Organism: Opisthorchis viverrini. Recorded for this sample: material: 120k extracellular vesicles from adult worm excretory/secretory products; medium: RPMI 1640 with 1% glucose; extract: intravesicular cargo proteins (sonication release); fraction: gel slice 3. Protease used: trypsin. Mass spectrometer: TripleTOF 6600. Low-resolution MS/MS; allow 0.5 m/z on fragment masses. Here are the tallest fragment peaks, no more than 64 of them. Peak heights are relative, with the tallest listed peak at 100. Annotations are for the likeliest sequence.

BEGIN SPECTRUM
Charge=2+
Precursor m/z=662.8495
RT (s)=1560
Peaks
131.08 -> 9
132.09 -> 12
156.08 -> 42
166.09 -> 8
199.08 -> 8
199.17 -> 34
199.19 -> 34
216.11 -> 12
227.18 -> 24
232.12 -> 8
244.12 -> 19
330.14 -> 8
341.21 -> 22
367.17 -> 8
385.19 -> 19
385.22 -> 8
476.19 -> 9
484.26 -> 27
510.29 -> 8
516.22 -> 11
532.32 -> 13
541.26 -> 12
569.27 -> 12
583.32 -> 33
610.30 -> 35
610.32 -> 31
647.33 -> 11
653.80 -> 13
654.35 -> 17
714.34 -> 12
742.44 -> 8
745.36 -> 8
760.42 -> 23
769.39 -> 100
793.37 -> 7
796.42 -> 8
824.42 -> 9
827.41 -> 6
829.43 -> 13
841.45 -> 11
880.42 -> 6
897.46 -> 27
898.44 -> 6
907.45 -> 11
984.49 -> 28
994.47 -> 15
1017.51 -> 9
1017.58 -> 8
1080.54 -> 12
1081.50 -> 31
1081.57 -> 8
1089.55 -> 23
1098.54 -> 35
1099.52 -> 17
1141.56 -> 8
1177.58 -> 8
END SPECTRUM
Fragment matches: 216.11 -> a2; 244.12 -> b2; 341.21 -> b3; 367.17 -> y3-H2O; 385.19 -> y3; 484.26 -> y4; 532.32 -> y10-H2O²⁺; 541.26 -> y5 or b5; 653.80 -> prec-H2O²⁺; 841.45 -> b8; 880.42 -> y8-NH3; 897.46 -> y8; 898.44 -> y8 isotope; 984.49 -> y9; 1081.50 -> y10; 1177.58 -> y11-H2O
Likeliest peptide: ENPSLDQGVPIR
Certainty: 99%
Mods: none; Precursor mass error: +4.7 ppm; Bond coverage: 5 of 11; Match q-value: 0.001; Neutral mass: 1323.684 Da; Stretches of unproven order: E1-N2, L5-G8, P10-R12